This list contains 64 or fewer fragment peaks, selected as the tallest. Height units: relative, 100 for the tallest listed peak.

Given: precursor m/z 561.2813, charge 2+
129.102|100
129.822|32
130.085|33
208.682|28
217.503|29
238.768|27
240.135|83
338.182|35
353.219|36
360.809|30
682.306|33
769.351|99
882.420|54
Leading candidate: [-17.0265]-QKISSQEYR [high]
Modified residues: cyclisation to pyroglutamate on the N-terminus
Explained intensity: 55%
Peak assignments:
338.182 → y2
682.306 → y5
769.351 → y6
882.420 → y7
240.135 → b2
353.219 → b3

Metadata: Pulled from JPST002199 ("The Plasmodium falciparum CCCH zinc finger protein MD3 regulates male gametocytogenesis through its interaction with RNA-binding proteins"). Sample details: organism: Plasmodium falciparum. enzyme=trypsin. How were the ions fragmented? By HCD.